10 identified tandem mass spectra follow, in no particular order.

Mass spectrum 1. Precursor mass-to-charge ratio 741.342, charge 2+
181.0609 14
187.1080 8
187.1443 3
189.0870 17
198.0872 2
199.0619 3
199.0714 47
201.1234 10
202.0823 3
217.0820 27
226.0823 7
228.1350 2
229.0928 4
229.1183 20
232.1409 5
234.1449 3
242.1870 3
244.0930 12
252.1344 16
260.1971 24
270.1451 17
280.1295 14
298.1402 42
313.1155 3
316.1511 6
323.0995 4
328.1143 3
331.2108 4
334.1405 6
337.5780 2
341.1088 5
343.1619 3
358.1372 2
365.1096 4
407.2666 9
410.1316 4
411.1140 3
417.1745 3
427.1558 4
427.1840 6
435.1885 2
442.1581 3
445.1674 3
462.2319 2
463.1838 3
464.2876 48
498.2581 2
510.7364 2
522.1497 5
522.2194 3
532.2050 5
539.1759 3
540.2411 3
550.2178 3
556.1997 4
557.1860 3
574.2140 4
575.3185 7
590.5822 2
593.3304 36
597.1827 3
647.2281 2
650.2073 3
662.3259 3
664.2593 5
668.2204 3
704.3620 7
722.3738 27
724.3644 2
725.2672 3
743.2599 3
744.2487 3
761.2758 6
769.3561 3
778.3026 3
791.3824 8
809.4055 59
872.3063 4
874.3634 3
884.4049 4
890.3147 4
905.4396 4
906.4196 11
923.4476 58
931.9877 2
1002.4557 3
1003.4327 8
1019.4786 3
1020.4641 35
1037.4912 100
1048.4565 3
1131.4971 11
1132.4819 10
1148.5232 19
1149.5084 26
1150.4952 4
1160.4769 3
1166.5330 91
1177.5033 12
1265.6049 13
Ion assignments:
187.1080  int. SV
189.0870  a2
199.0714  b2-18
201.1234  int. VE-28
202.0823  int. NS
217.0820  b2
226.0823  int. EN-18
229.0928  int. NN
229.1183  int. VE
242.1870  y2-18
244.0930  int. EN
260.1971  y2
298.1402  b3-18
316.1511  b3
334.1405  int. EGF
343.1619  int. VEN
358.1372  int. ENN
407.2666  y3
427.1840  b4-18
445.1674  int. ENNS
462.2319  y8^2
463.1838  int. EEGF
464.2876  y4
510.7364  y9-17^2
575.3185  y5-18
593.3304  y5
704.3620  y6-18
722.3738  y6
809.4055  y7
905.4396  y8-18
906.4196  y8-17
923.4476  y8
1019.4786  y9-18
1020.4641  y9-17
1037.4912  y9
1148.5232  y10-18
1149.5084  y10-17
1166.5330  y10
1265.6049  y11
Sequence: ESVENNSEEGFIK (prob. 0.99)
Molecular formula: C62H96N16O26
From protein: Polyamine transporter TPO5 (TPO5, P36029)

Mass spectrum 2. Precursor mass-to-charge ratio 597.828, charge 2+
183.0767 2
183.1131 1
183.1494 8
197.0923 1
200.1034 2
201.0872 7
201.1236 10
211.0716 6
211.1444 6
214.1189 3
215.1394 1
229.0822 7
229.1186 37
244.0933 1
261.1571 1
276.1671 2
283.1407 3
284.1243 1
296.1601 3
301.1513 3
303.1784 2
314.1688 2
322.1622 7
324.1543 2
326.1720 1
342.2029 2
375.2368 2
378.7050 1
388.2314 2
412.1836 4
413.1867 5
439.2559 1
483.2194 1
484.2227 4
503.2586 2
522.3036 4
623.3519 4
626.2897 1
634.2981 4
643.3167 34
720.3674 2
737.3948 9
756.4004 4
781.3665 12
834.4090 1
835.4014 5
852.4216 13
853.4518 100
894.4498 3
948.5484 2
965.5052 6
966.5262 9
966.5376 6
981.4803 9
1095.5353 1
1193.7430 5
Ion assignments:
183.0767  int. EA-18
183.1494  int. IP-28
201.0872  int. EA
201.1236  a2
211.1444  int. IP
229.1186  b2
244.0933  int. NE
303.1784  y3
322.1622  y6^2
342.2029  b3
378.7050  y7^2
412.1836  int. PNEA
439.2559  b4
626.2897  y6-17
643.3167  y6
756.4004  y7
853.4518  y8
966.5376  y9
Sequence: VEIPLPNEAGR (prob. 0.99)
Molecular formula: C52H87N15O17
From protein: 26S proteasome subunit RPT4 (RPT4, P53549)

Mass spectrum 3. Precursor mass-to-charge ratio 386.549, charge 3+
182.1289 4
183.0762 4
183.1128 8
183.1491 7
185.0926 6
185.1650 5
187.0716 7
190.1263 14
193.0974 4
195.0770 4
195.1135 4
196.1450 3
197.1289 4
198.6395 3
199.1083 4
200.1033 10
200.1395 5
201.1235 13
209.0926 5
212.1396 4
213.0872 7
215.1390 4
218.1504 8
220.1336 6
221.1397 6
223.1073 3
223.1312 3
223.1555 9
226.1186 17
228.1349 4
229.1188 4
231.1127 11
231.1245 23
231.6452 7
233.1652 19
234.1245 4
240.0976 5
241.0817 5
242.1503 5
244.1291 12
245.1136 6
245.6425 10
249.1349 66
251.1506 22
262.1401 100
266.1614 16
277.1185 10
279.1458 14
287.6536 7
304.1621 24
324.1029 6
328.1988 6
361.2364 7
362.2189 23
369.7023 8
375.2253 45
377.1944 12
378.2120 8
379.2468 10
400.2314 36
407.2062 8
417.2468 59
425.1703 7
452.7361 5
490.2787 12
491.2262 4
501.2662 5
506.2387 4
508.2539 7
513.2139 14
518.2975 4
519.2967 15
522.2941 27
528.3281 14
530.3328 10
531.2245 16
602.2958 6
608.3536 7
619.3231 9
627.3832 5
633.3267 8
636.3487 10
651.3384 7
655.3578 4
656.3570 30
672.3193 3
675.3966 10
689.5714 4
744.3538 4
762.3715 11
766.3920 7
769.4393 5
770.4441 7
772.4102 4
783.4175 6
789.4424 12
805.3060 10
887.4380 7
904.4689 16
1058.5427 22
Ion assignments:
190.1263  b3^2
244.1291  y2-18
245.1136  y2-17
245.6425  b4-17^2
249.1349  b2-17
262.1401  y2
266.1614  b2
361.2364  b3-18
362.2189  b3-17
375.2253  y3
379.2468  b3
490.2787  b4-17
508.2539  int. HLQE
522.2941  y4
608.3536  a5
619.3231  b5-17
633.3267  y5-18
636.3487  b5
651.3384  y5
762.3715  y6-17
766.3920  b6-17
783.4175  b6
Sequence: KHLQEFIDK (prob. 0.99)
Molecular formula: C53H84N14O15
From protein: Protein GCN20 (GCN20, P43535)

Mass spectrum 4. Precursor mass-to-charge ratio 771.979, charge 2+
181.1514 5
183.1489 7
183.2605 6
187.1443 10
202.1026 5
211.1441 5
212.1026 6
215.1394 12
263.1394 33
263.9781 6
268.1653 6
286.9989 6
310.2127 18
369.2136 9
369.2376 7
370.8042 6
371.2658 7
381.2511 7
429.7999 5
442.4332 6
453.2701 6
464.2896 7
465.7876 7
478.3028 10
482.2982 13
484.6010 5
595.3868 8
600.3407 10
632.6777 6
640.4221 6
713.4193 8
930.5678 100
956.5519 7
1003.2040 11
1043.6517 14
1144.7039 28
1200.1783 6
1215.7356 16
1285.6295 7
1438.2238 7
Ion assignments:
183.1489  int. IP-28
187.1443  a2
211.1441  int. IP
215.1394  b2
310.2127  b3-18
381.2511  b4-18
453.2701  int. PLIE
465.7876  y8^2
478.3028  y4
482.2982  b5-18
595.3868  b6-18
600.3407  int. PLIEF
713.4193  int. PLIEFI
930.5678  y8
1043.6517  y9
1144.7039  y10
1215.7356  y11
Sequence: LTLATIPLIEFIAK (prob. 0.90)
Molecular formula: C75H127N15O19
From protein: AP-2 complex subunit alpha (APL3, P38065)

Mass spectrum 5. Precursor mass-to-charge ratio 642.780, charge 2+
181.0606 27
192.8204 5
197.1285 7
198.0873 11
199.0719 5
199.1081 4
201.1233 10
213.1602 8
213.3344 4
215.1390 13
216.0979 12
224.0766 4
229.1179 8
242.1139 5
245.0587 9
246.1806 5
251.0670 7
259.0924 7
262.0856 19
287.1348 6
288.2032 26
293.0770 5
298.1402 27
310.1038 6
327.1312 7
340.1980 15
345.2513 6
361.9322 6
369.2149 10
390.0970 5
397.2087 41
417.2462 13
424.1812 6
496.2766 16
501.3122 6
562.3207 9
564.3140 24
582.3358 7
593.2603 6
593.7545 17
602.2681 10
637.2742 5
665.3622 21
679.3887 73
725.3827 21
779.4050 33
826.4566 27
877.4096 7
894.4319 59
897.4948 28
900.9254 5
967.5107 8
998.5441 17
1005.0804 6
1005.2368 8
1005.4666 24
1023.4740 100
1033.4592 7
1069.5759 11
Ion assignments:
198.0873  b2-64
245.0587  b2-17
262.0856  b2
288.2032  y2
327.1312  b3-64
417.2462  y3
564.3140  y4
665.3622  y5
779.4050  y6
877.4096  y7-17
894.4319  y7
1005.4666  y8-18
1023.4740  y8
Sequence: NM(ox)EDNTFELR (prob. 0.99)
Molecular formula: C52H81N15O21S
From protein: Elongator complex protein 2 (ELP2, P42935)

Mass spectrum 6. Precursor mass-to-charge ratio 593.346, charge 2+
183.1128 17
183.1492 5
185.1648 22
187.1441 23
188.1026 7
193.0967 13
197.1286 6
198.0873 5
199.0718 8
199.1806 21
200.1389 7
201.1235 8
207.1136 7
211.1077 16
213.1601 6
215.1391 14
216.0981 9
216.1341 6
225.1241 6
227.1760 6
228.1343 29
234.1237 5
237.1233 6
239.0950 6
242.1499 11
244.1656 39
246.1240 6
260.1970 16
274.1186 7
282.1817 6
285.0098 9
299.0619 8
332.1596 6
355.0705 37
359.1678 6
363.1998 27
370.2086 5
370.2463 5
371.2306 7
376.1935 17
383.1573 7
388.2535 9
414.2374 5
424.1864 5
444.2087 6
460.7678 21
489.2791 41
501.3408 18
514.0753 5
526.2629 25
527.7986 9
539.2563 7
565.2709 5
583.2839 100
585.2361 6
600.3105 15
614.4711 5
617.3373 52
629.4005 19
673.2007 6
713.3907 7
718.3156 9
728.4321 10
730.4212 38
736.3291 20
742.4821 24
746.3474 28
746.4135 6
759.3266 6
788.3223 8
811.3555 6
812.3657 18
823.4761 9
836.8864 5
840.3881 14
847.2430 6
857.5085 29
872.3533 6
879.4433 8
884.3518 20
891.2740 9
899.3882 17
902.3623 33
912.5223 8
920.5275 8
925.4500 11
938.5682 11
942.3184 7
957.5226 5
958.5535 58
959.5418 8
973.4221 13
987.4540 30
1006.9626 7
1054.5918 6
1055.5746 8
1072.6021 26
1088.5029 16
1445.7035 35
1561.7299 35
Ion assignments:
200.1389  a2
211.1077  b2-17
228.1343  b2
260.1970  y2
370.2463  y3-18
371.2306  y3-17
388.2535  y3
444.2087  b4
501.3408  y4
527.7986  y9-18^2
629.4005  y5
742.4821  y6
857.5085  y7
958.5535  y8
1054.5918  y9-18
1055.5746  y9-17
1072.6021  y9
Sequence: LNTDLQLQLK (prob. 0.99)
Molecular formula: C52H92N14O17
From protein: Myosin-1 (MYO1, P08964)

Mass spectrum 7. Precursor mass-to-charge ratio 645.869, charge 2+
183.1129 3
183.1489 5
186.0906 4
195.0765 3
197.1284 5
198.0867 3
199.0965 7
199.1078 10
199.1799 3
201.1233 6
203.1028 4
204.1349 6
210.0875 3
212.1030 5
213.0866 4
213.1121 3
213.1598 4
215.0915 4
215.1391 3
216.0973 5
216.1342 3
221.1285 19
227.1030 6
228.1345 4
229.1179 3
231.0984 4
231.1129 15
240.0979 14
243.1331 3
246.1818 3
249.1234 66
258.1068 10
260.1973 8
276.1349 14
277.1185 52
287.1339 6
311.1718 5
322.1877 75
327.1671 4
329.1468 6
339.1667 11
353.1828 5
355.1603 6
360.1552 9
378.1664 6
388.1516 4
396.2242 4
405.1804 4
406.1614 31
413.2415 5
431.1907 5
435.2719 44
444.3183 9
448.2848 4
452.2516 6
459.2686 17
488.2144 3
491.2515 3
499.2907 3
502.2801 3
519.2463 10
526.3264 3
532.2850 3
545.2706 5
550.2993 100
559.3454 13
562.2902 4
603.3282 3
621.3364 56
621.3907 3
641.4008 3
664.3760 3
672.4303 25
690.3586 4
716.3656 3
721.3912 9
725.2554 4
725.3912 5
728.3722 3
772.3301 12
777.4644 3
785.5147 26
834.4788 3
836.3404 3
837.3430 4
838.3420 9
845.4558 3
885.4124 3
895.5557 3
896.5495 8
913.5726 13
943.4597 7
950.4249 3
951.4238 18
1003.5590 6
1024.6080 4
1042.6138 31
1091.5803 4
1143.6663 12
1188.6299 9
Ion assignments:
221.1285  a2
231.1129  b2-18
249.1234  b2
260.1973  y2
360.1552  b3-18
378.1664  b3
413.2415  int. IDLA
444.3183  y4
448.2848  y8-18^2
488.2144  b4-18
559.3454  y5
672.4303  y6
785.5147  y7
895.5557  y8-18
896.5495  y8-17
913.5726  y8
1024.6080  y9-18
1042.6138  y9
1143.6663  y10
Sequence: FTEQLIDLALK (prob. 0.99)
Molecular formula: C60H99N13O18
From protein: rDNA transcriptional regulator POL5 (POL5, P39985)

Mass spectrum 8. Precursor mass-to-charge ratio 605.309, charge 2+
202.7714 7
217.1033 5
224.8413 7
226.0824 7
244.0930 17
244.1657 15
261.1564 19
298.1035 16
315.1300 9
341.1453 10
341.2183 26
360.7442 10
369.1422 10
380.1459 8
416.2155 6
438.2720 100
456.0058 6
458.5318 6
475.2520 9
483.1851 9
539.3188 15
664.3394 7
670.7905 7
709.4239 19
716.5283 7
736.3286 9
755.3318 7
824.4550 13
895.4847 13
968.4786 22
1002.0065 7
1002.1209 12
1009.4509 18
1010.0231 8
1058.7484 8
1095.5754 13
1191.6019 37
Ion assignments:
226.0824  b2-18
244.0930  b2
244.1657  y2
298.1035  b3-17
315.1300  b3
341.2183  y3
369.1422  b4-17
438.2720  y4
475.2520  y10-17^2
483.1851  b5-18
539.3188  y5
709.4239  y7
824.4550  y8
895.4847  y9
Sequence: QDAADGITPPPK (prob. 0.99)
Molecular formula: C52H84N14O19
From protein: ADP-ribosylation factor guanine nucleotide-exchange factor SEC7 (SEC7, P11075)

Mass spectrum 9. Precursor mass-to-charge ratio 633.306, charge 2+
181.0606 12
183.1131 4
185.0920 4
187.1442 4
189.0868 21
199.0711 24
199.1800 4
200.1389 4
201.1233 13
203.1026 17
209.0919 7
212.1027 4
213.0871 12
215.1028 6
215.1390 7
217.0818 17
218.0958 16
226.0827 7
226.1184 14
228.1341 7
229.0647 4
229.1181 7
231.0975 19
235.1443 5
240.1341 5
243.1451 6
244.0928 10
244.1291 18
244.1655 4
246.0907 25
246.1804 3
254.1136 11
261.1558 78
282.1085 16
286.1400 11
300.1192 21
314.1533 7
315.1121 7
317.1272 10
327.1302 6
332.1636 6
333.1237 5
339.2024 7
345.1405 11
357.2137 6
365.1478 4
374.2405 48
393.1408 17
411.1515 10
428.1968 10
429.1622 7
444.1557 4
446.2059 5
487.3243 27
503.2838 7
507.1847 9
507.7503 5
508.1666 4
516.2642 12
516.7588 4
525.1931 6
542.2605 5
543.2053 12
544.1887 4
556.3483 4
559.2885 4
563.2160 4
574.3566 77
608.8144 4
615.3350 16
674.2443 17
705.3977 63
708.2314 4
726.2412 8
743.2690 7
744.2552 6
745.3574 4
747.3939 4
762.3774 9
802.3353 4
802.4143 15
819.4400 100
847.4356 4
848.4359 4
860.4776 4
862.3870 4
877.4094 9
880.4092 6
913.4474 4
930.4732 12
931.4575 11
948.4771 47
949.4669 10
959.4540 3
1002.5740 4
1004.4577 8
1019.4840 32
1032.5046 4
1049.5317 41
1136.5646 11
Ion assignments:
183.1131  int. SL-18
189.0868  a2
199.0711  b2-18
200.1389  int. LN-28
201.1233  int. SL
203.1026  int. TE-28
213.0871  int. TE-18
217.0818  b2
218.0958  int. NM-28
226.0827  int. EN-18
228.1341  int. LN
231.0975  int. TE
243.1451  y2-18
244.0928  int. EN
244.1291  y2-17
246.0907  int. NM
261.1558  y2
300.1192  b3-18
314.1533  int. MSL-18
315.1121  int. NMS-18
327.1302  int. TEN-18
332.1636  int. MSL
333.1237  int. NMS
345.1405  int. TEN
357.2137  y3-17
374.2405  y3
429.1622  b4-18
446.2059  int. NMSL
487.3243  y4
516.2642  y9-18^2
516.7588  y9-17^2
543.2053  b5-18
544.1887  b5-17
556.3483  y5-18
574.3566  y5
674.2443  b6-18
705.3977  y6
802.4143  y7-17
819.4400  y7
930.4732  y8-18
931.4575  y8-17
948.4771  y8
1032.5046  y9-17
1049.5317  y9
1136.5646  y10
Sequence: ESTENMSLLNK (prob. 0.99)
Molecular formula: C51H88N14O21S
From protein: Protein MLP1 (MLP1, Q02455)

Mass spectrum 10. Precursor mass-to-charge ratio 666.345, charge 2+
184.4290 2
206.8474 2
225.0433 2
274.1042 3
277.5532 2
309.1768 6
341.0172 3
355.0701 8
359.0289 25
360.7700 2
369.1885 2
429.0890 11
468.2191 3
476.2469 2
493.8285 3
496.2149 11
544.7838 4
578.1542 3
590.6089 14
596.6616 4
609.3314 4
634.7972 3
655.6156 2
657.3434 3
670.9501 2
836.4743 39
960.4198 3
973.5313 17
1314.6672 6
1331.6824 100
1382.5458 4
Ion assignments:
468.2191  a4
496.2149  b4
544.7838  y9^2
657.3434  prec-18^2
836.4743  y7
973.5313  y8
1331.6824  prec
Sequence: DKDHPNTLHVR (prob. 0.90)
Molecular formula: C56H90N20O18
From protein: ER-derived vesicles protein ERV46 (ERV46, P39727)

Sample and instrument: This one is from Saccharomyces cerevisiae. The study asks whether structural motifs in yeast nucleoporins drive co-translational assembly of nuclear pore subcomplexes. Quantitative mass spectrometry of StrepII-tagged Nsp1 pull-downs compared complex composition between Nup57 wild-type and Nup57 mutant strains (alpha-beta domain deletion and CCS1 chimeras with Nup82). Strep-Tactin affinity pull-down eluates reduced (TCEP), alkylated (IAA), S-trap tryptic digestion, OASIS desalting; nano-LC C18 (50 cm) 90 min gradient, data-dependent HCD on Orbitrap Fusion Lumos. The digestion used trypsin. Acquisition instrument: Orbitrap Fusion Lumos. Multiply charged fragments may be listed at their singly charged m/z, since the data were charge-deconvoluted.